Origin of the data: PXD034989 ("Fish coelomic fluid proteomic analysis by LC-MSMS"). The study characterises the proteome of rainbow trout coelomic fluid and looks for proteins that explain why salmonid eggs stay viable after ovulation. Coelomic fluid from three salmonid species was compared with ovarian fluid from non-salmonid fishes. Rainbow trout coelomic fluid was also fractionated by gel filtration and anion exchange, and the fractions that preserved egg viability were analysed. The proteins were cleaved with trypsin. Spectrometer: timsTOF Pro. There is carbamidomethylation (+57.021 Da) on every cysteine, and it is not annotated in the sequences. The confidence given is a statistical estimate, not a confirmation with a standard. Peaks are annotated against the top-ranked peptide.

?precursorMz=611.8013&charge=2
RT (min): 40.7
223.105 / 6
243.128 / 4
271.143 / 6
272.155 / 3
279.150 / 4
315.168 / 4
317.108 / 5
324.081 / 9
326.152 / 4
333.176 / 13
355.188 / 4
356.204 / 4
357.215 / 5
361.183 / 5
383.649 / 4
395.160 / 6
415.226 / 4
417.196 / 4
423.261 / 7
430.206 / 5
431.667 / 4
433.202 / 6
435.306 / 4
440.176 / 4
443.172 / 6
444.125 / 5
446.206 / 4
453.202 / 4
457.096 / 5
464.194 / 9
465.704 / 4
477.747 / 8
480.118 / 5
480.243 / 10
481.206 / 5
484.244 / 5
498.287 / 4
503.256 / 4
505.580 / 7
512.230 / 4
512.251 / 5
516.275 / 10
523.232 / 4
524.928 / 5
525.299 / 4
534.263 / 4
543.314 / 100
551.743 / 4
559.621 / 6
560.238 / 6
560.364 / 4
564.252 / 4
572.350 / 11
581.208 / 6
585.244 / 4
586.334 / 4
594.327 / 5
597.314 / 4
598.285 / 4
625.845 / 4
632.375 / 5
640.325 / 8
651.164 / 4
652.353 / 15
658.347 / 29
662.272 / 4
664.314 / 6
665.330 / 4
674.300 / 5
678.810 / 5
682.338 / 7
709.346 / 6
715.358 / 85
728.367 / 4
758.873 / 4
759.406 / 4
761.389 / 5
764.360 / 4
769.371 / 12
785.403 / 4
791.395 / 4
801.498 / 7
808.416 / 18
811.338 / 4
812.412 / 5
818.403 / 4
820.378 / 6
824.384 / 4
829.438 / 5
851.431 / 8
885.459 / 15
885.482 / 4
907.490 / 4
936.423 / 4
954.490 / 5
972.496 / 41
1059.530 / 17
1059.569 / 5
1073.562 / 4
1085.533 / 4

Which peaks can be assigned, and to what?
y3 +EGK = 333.176, y5 +PL = 543.314, y6 +D = 658.347, y7 +G = 715.358, y9 +GL = 885.459, y10 +S = 972.496, y11 +S = 1059.530, b4 = 395.160, y3-H2O = 315.168, y5-H2O = 525.299, y6-H2O = 640.325, y10-H2O = 954.490, y10-H2O^2+ = 477.747, b7-H2O = 662.272, a2 = 223.105

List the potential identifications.
YSSGLGDPLEGK (prob. 0.99)

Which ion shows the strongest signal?
m/z 543.314 is y5: the last 5 residues (PLEGK), charge 1+.

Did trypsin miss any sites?
It has none.

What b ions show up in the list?
b4.